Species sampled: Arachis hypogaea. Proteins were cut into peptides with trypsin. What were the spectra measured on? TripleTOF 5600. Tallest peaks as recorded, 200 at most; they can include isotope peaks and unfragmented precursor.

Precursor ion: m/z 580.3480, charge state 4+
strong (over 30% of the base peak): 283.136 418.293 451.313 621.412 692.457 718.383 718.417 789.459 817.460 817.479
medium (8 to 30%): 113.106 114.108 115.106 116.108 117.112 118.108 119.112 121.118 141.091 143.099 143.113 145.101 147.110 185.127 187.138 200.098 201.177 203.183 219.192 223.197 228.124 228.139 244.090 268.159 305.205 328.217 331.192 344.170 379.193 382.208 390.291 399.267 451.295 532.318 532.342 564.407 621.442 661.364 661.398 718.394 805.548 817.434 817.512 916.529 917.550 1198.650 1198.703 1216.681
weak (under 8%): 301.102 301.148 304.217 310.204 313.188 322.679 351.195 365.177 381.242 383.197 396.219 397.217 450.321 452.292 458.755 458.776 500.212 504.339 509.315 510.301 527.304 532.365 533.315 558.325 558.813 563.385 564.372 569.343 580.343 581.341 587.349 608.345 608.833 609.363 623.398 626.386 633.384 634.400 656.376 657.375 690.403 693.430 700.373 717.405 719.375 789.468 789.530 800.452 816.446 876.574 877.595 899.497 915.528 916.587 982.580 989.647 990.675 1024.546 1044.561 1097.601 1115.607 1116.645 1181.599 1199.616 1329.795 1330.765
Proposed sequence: (itraq8)-LNEGVVQATLLALAGLK(itraq8)
Probability: 99%
Modified residues: an iTRAQ 8-plex tag on the N-terminus and an iTRAQ 8-plex tag on K17 | Mass error: -24.4 ppm | Share of listed intensity explained: 43% | Bond coverage: 16 of 16 | Measured neutral mass: 2317.363 Da | Order not shown by the fragments: none
Fragment annotation: 113.106 = reporter ion; 114.108 = reporter ion; 115.106 = reporter ion; 116.108 = reporter ion; 117.112 = reporter ion; 118.108 = reporter ion; 119.112 = reporter ion; 121.118 = reporter ion; 283.136 = internal QAT-H2O; 301.148 = internal QAT; 305.205 = tag ion; 313.188 = internal ALAG; 328.217 = internal TLL; 390.291 = a1; 418.293 = b1; 451.313 = y1; 504.339 = a2; 532.342 = b2; 564.407 = y2; 621.412 = y3; 633.384 = a3; 661.398 = b3; 690.403 = a4; 692.457 = y4; 693.430 = y11-NH3^2; 700.373 = b4-H2O; 718.394 = b4; 789.468 = a5; 800.452 = b5-NH3; 805.548 = y5; 817.479 = b5; 876.574 = y6; 899.497 = b6-NH3; 916.529 = b6; 989.647 = y7; 1044.561 = b7; 1097.601 = b8-H2O; 1115.607 = b8; 1198.650 = b9-H2O; 1199.616 = b9-NH3; 1216.681 = b9; 1329.795 = b10